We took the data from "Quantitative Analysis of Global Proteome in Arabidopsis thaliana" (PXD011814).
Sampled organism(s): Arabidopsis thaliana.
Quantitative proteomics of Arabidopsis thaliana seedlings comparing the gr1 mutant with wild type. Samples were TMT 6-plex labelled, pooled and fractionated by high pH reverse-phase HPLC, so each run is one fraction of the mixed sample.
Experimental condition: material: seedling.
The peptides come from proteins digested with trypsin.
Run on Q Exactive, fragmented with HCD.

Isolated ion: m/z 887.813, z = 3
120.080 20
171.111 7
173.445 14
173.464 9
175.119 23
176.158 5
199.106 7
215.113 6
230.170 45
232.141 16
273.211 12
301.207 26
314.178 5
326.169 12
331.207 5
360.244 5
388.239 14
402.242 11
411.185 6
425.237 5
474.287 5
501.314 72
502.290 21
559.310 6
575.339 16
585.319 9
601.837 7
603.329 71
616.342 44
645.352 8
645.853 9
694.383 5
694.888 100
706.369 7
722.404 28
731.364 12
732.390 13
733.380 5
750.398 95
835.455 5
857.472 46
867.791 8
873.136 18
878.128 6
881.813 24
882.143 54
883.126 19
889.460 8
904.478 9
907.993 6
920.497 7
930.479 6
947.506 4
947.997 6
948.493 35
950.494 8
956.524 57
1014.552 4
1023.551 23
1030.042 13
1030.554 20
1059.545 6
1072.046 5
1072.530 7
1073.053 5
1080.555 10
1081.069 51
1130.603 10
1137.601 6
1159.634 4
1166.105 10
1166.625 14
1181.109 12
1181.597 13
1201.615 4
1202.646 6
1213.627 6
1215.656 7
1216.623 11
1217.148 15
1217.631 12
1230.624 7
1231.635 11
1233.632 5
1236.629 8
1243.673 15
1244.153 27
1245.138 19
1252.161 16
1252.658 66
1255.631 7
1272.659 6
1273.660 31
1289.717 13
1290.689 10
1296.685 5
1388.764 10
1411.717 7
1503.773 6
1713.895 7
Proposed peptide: [TMT6plex]-ASNTFPTPLDVSNK[TMT6plex]DDVAVGR (99%)
PTMs: a TMT 6/10/11-plex tag on the N-terminus and a TMT 6/10/11-plex tag on K14; Theoretical neutral mass: 2660.4175 Da; Intensity explained: 73%; Bonds covered: 18 of 20; Neutral mass: 2660.417 Da; Residues the ladder does not order: P8-L9, N13-K14
Peak annotations: 120.080 [Imm-F] | 171.111 [VA internal] | 175.119 [y_1] | 199.106 [PT internal] | 215.113 [y_2-NH3] | 230.170 [intact tag] | 232.141 [y_2] | 273.211 [a_1] | 301.207 [b_1] | 314.178 [y_3-NH3] | 326.169 [PLD internal] | 331.207 [y_3] | 360.244 [a_2] | 388.239 [b_2] | 402.242 [y_4] | 425.237 [PLDV internal] | 474.287 [a_3] | 501.314 [y_5] | 502.290 [b_3] | 585.319 [b_4-H2O] | 601.837 [y_9^2] | 603.329 [b_4] | 616.342 [y_6] | 645.352 [y_10^2] | 645.853 [y_10^2 isotope] | 694.888 [y_11^2] | 722.404 [a_5] | 731.364 [y_7] | 732.390 [b_5-H2O] | 733.380 [b_5-NH3] | 750.398 [b_5] | 857.472 [y_14^2] | 881.813 [precursor-H2O^3] | 882.143 [precursor-NH3^3] | 907.993 [y_15^2] | 920.497 [a_7] | 930.479 [b_7-H2O] | 947.506 [y_16-H2O^2] | 947.997 [y_16-NH3^2] | 948.493 [b_7] | 956.524 [y_16^2] | 1014.552 [b_15-H2O^2] | 1023.551 [b_15^2] | 1030.042 [y_17^2] | 1072.046 [b_16-H2O^2] | 1072.530 [b_16-NH3^2] | 1081.069 [b_16^2] | 1130.603 [b_17^2] | 1137.601 [y_19^2] | 1166.105 [b_18^2] | 1181.109 [y_20^2] | 1202.646 [y_9] | 1215.656 [b_19^2] | 1244.153 [b_20^2] | 1255.631 [b_10-H2O] | 1272.659 [y_10-NH3] | 1273.660 [b_10] | 1289.717 [y_10] | 1388.764 [y_11] | 1503.773 [y_12]